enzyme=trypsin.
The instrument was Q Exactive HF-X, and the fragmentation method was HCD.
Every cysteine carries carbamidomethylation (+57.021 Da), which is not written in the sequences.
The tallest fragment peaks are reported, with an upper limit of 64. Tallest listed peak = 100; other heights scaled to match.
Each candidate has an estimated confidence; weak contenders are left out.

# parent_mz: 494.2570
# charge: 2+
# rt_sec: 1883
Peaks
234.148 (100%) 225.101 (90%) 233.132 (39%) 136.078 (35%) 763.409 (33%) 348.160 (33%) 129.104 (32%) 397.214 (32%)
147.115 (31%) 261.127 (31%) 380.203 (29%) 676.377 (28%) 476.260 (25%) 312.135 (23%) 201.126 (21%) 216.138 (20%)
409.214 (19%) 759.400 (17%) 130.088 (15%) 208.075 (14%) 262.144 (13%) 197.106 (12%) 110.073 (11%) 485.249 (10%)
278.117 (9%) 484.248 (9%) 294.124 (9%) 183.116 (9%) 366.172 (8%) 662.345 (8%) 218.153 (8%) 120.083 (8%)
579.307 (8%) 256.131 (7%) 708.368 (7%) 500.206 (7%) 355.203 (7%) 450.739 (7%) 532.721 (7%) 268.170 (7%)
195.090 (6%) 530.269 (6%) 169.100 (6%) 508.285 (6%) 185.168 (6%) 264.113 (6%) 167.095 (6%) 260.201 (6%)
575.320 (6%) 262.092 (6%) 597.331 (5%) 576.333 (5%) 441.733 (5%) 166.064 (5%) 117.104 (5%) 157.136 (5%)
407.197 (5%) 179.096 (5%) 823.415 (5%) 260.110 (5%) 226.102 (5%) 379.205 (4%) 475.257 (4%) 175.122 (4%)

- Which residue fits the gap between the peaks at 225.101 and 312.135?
  A gap of 87.034 fits serine (S), residue mass 87.032.

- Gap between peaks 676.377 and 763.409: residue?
  Taking the difference yields 87.032, in agreement with serine (S), residue mass 87.032.

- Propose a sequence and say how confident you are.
  * SHSPAVFDK (high, 99%)

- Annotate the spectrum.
  - 225.101: b2
- 763.409: y7
- 129.104: y1-H2O
- 147.115: y1
- 676.377: y6
- 312.135: b3
- 409.214: y3
- 130.088: y1-NH3
- 262.144: y2
- 197.106: a2
- 110.073: imm H
- 485.249: parent-H2O(2+)
- 294.124: b3-H2O
- 120.083: imm F
- 256.131: internal SPA
- 355.203: internal SPAV
- 450.739: y8(2+)
- 268.170: internal PAV
- 530.269: internal PAVFD
- 508.285: y4
- 441.733: y8-H2O(2+)